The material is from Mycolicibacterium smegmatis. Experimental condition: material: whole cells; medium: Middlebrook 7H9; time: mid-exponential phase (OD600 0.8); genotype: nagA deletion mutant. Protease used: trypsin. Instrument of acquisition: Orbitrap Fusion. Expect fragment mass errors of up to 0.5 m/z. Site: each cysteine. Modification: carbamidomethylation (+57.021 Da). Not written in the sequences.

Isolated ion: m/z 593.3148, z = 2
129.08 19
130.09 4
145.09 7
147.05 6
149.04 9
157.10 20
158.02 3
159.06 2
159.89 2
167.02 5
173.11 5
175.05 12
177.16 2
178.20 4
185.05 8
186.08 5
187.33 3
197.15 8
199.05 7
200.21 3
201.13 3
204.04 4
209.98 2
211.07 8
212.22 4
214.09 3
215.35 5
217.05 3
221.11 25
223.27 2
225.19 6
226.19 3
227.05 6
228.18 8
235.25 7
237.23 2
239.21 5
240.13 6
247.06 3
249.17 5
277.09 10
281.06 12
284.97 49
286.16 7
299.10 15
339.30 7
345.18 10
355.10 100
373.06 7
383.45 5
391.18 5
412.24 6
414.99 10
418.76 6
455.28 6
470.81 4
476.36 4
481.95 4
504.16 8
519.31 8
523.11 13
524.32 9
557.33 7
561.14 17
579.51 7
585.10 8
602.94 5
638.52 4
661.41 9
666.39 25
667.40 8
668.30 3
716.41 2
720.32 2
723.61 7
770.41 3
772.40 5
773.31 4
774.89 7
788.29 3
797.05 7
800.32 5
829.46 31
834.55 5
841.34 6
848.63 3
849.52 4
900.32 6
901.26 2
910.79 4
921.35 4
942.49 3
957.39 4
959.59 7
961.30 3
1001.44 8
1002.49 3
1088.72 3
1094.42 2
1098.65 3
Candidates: {"AITAGGGTPGEVR": "highly likely, 90%"}
PTMs: none; Formula: C49H84N16O18; Monoisotopic mass: 1184.6149 Da; Matched intensity: 16%; Bonds covered: 6 of 12; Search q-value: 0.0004; Source protein: Glyoxalase family protein (MSMEG_1417, A0QSB2); Taxon: Mycolicibacterium smegmatis
Annotation: 157.10 a2+ or y1-H2O+ | 167.02 b2-H2O+ | 175.05 y1+ | 185.05 b2+ | 339.30 b4-H2O+ | 414.99 y9++ | 557.33 y5+ | 772.40 y8+ | 829.46 y9+ | 900.32 y10+ | 901.26 y10+ M+1 | 1001.44 y11+ | 1002.49 y11+ M+1